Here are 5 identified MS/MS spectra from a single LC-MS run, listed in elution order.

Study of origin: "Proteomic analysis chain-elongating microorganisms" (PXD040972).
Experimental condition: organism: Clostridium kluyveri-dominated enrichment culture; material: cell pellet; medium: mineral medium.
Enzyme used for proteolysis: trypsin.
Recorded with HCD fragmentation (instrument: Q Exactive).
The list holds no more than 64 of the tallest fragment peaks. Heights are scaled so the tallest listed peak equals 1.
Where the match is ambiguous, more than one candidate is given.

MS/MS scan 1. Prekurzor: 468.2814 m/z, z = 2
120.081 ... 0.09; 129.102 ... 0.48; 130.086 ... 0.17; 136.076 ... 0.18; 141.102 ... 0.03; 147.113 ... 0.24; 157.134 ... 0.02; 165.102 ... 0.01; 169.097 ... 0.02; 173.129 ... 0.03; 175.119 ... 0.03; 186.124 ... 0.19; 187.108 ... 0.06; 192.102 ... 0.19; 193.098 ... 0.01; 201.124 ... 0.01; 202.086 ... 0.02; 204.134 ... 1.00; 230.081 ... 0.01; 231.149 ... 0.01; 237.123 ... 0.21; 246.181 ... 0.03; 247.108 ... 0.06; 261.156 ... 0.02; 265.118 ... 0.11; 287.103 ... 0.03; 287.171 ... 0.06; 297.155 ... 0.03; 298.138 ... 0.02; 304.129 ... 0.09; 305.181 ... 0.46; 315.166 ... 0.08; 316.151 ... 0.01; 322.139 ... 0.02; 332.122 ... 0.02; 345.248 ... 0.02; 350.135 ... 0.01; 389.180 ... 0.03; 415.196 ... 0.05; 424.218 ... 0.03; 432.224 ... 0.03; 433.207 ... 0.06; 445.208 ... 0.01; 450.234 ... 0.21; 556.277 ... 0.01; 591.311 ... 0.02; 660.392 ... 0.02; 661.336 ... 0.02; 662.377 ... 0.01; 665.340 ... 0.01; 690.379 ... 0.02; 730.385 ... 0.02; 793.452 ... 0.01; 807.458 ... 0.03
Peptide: KFDSIVVK (prob. 90%)
Formula: C44H74N10O12
Precursor neutral mass: 934.548 Da
Marked peaks:
120.081 ... 0.09 F immonium; 129.102 ... 0.48 y1-H2O; 130.086 ... 0.17 y1-NH3; 136.076 ... 0.18 unassigned; 141.102 ... 0.03 unassigned; 147.113 ... 0.24 y1; 157.134 ... 0.02 unassigned; 165.102 ... 0.01 unassigned; 169.097 ... 0.02 unassigned; 173.129 ... 0.03 unassigned; 175.119 ... 0.03 unassigned; 186.124 ... 0.19 unassigned; 187.108 ... 0.06 unassigned; 192.102 ... 0.19 unassigned; 193.098 ... 0.01 unassigned; 201.124 ... 0.01 unassigned; 202.086 ... 0.02 unassigned; 204.134 ... 1.00 unassigned; 230.081 ... 0.01 unassigned; 231.149 ... 0.01 unassigned; 237.123 ... 0.21 unassigned; 246.181 ... 0.03 y2; 247.108 ... 0.06 unassigned; 261.156 ... 0.02 unassigned; 265.118 ... 0.11 unassigned; 287.103 ... 0.03 unassigned; 287.171 ... 0.06 unassigned; 297.155 ... 0.03 unassigned; 298.138 ... 0.02 unassigned; 304.129 ... 0.09 unassigned; 305.181 ... 0.46 unassigned; 315.166 ... 0.08 unassigned; 316.151 ... 0.01 unassigned; 322.139 ... 0.02 unassigned; 332.122 ... 0.02 unassigned; 345.248 ... 0.02 y3; 350.135 ... 0.01 unassigned; 389.180 ... 0.03 unassigned; 415.196 ... 0.05 unassigned; 424.218 ... 0.03 unassigned; 432.224 ... 0.03 unassigned; 433.207 ... 0.06 unassigned; 445.208 ... 0.01 unassigned; 450.234 ... 0.21 unassigned; 556.277 ... 0.01 unassigned; 591.311 ... 0.02 b5; 660.392 ... 0.02 y6; 661.336 ... 0.02 unassigned; 662.377 ... 0.01 unassigned; 665.340 ... 0.01 unassigned; 690.379 ... 0.02 b6; 730.385 ... 0.02 unassigned; 793.452 ... 0.01 unassigned; 807.458 ... 0.03 y7

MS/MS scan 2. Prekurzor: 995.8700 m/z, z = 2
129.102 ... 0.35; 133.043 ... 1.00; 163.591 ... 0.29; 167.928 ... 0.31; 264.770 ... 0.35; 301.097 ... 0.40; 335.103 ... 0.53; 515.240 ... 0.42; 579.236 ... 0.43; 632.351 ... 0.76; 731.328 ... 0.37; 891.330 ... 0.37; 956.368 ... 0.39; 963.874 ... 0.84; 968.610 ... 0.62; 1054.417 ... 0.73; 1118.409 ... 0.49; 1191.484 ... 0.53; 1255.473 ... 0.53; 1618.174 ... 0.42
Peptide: SSC[+57.0215]IQC[+57.0215]HYC[+57.0215]TDM[+15.9949]C[+57.0215]PR (prob. 90%)
Formula: C76H119N25O28S5
Precursor neutral mass: 1989.725 Da
Marked peaks:
129.102 ... 0.35 unassigned; 133.043 ... 1.00 C(cam) immonium; 163.591 ... 0.29 unassigned; 167.928 ... 0.31 unassigned; 264.770 ... 0.35 unassigned; 301.097 ... 0.40 unassigned; 335.103 ... 0.53 b3; 515.240 ... 0.42 y4-CH4SO; 579.236 ... 0.43 y4; 632.351 ... 0.76 unassigned; 731.328 ... 0.37 unassigned; 891.330 ... 0.37 unassigned; 956.368 ... 0.39 unassigned; 963.874 ... 0.84 prec-CH4SO 2+; 968.610 ... 0.62 unassigned; 1054.417 ... 0.73 unassigned; 1118.409 ... 0.49 y8; 1191.484 ... 0.53 unassigned; 1255.473 ... 0.53 y9; 1618.174 ... 0.42 unassigned

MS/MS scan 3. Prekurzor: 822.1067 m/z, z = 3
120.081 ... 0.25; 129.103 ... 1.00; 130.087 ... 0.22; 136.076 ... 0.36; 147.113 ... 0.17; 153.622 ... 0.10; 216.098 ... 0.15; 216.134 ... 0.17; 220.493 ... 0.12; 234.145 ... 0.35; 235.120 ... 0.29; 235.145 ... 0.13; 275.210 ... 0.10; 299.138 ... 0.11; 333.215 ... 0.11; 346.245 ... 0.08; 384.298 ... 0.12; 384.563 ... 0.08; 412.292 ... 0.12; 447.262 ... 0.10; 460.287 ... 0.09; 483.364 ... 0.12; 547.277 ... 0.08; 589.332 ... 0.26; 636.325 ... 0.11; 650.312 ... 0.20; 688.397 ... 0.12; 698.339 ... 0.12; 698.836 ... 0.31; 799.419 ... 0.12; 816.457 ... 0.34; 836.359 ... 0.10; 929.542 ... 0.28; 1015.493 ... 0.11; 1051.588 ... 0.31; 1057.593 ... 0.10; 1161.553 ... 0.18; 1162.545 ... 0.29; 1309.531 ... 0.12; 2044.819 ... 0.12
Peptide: KLGIVYNTSETNSQIQVENAKK (prob. 90%)
Formula: C106H178N30O37
Precursor neutral mass: 2463.298 Da
Marked peaks:
120.081 ... 0.25 unassigned; 129.103 ... 1.00 y1-H2O; 130.087 ... 0.22 y1-NH3; 136.076 ... 0.36 Y immonium; 147.113 ... 0.17 y1; 153.622 ... 0.10 unassigned; 216.098 ... 0.15 unassigned; 216.134 ... 0.17 unassigned; 220.493 ... 0.12 unassigned; 234.145 ... 0.35 unassigned; 235.120 ... 0.29 unassigned; 235.145 ... 0.13 unassigned; 275.210 ... 0.10 y2; 299.138 ... 0.11 unassigned; 333.215 ... 0.11 unassigned; 346.245 ... 0.08 y3; 384.298 ... 0.12 a4; 384.563 ... 0.08 unassigned; 412.292 ... 0.12 b4; 447.262 ... 0.10 unassigned; 460.287 ... 0.09 y4; 483.364 ... 0.12 unassigned; 547.277 ... 0.08 unassigned; 589.332 ... 0.26 y5; 636.325 ... 0.11 unassigned; 650.312 ... 0.20 unassigned; 688.397 ... 0.12 y6; 698.339 ... 0.12 unassigned; 698.836 ... 0.31 unassigned; 799.419 ... 0.12 unassigned; 816.457 ... 0.34 y7; 836.359 ... 0.10 unassigned; 929.542 ... 0.28 y8; 1015.493 ... 0.11 unassigned; 1051.588 ... 0.31 unassigned; 1057.593 ... 0.10 y9; 1161.553 ... 0.18 unassigned; 1162.545 ... 0.29 unassigned; 1309.531 ... 0.12 unassigned; 2044.819 ... 0.12 unassigned

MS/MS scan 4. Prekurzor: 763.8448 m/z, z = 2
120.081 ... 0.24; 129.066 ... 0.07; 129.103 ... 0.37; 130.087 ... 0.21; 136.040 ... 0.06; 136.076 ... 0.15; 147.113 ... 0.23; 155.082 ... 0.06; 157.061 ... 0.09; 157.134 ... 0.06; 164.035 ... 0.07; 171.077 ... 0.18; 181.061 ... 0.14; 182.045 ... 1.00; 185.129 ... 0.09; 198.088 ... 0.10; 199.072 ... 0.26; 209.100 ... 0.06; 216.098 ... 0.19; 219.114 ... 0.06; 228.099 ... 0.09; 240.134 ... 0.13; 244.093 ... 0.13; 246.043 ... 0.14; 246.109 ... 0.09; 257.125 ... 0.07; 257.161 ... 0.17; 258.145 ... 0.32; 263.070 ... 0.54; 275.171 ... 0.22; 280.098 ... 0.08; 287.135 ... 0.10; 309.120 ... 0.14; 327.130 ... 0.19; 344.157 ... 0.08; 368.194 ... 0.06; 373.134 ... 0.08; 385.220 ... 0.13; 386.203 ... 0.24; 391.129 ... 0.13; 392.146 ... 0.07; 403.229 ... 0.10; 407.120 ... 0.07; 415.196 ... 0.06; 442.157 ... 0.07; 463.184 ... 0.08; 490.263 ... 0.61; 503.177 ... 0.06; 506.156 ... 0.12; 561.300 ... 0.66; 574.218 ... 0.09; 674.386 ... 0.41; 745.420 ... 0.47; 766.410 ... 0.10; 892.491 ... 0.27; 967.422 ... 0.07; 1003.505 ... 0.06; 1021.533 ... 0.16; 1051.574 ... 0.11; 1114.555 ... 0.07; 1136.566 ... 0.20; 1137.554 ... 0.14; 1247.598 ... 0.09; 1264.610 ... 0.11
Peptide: DM[+15.9949]QDEFALASQQK (prob. 99%)
Formula: C63H99N17O25S
Precursor neutral mass: 1525.675 Da
Marked peaks:
120.081 ... 0.24 F immonium; 129.066 ... 0.07 unassigned; 129.103 ... 0.37 y1-H2O; 130.087 ... 0.21 y1-NH3; 136.040 ... 0.06 unassigned; 136.076 ... 0.15 unassigned; 147.113 ... 0.23 y1; 155.082 ... 0.06 unassigned; 157.061 ... 0.09 unassigned; 157.134 ... 0.06 internal AL-CO; 164.035 ... 0.07 unassigned; 171.077 ... 0.18 unassigned; 181.061 ... 0.14 unassigned; 182.045 ... 1.00 unassigned; 185.129 ... 0.09 internal AL; 198.088 ... 0.10 internal SQ-H2O; 199.072 ... 0.26 b2-CH4SO; 209.100 ... 0.06 unassigned; 216.098 ... 0.19 internal SQ; 219.114 ... 0.06 internal FA; 228.099 ... 0.09 unassigned; 240.134 ... 0.13 unassigned; 244.093 ... 0.13 internal QD; 246.043 ... 0.14 unassigned; 246.109 ... 0.09 unassigned; 257.125 ... 0.07 internal QQ; 257.161 ... 0.17 y2-H2O; 258.145 ... 0.32 y2-NH3; 263.070 ... 0.54 b2; 275.171 ... 0.22 y2; 280.098 ... 0.08 unassigned; 287.135 ... 0.10 internal ASQ; 309.120 ... 0.14 unassigned; 327.130 ... 0.19 b3-CH4SO; 344.157 ... 0.08 internal SQQ; 368.194 ... 0.06 unassigned; 373.134 ... 0.08 internal QDE; 385.220 ... 0.13 y3-H2O; 386.203 ... 0.24 y3-NH3; 391.129 ... 0.13 b3; 392.146 ... 0.07 internal DEF; 403.229 ... 0.10 y3; 407.120 ... 0.07 unassigned; 415.196 ... 0.06 internal ASQQ; 442.157 ... 0.07 b4-CH4SO; 463.184 ... 0.08 internal DEFA; 490.263 ... 0.61 y4; 503.177 ... 0.06 unassigned; 506.156 ... 0.12 b4; 561.300 ... 0.66 y5; 574.218 ... 0.09 unassigned; 674.386 ... 0.41 y6; 745.420 ... 0.47 y7; 766.410 ... 0.10 unassigned; 892.491 ... 0.27 y8; 967.422 ... 0.07 unassigned; 1003.505 ... 0.06 unassigned; 1021.533 ... 0.16 y9; 1051.574 ... 0.11 unassigned; 1114.555 ... 0.07 unassigned; 1136.566 ... 0.20 y10; 1137.554 ... 0.14 unassigned; 1247.598 ... 0.09 y11-NH3; 1264.610 ... 0.11 y11

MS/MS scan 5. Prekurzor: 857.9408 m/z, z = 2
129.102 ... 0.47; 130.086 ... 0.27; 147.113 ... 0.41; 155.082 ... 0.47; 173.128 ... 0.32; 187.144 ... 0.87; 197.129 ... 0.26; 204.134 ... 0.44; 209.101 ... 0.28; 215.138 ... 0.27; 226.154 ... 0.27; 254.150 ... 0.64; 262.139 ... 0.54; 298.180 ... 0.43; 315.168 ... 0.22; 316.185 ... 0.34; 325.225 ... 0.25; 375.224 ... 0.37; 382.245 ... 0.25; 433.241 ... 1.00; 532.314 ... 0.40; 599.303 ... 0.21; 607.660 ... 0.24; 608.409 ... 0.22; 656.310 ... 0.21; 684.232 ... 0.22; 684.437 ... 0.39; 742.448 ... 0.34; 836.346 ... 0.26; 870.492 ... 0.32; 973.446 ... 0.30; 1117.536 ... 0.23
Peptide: VPGVGTSC[+57.0215]TNPLVTQGK (prob. 90%)
Formula: C72H123N21O25S
Precursor neutral mass: 1713.867 Da
Marked peaks:
129.102 ... 0.47 y1-H2O; 130.086 ... 0.27 y1-NH3; 147.113 ... 0.41 y1; 155.082 ... 0.47 unassigned; 173.128 ... 0.32 unassigned; 187.144 ... 0.87 unassigned; 197.129 ... 0.26 b2; 204.134 ... 0.44 y2; 209.101 ... 0.28 unassigned; 215.138 ... 0.27 unassigned; 226.154 ... 0.27 a3; 254.150 ... 0.64 b3; 262.139 ... 0.54 unassigned; 298.180 ... 0.43 unassigned; 315.168 ... 0.22 y3-NH3; 316.185 ... 0.34 unassigned; 325.225 ... 0.25 unassigned; 375.224 ... 0.37 unassigned; 382.245 ... 0.25 unassigned; 433.241 ... 1.00 y4; 532.314 ... 0.40 y5; 599.303 ... 0.21 unassigned; 607.660 ... 0.24 unassigned; 608.409 ... 0.22 unassigned; 656.310 ... 0.21 unassigned; 684.232 ... 0.22 unassigned; 684.437 ... 0.39 unassigned; 742.448 ... 0.34 y7; 836.346 ... 0.26 unassigned; 870.492 ... 0.32 unassigned; 973.446 ... 0.30 b10; 1117.536 ... 0.23 unassigned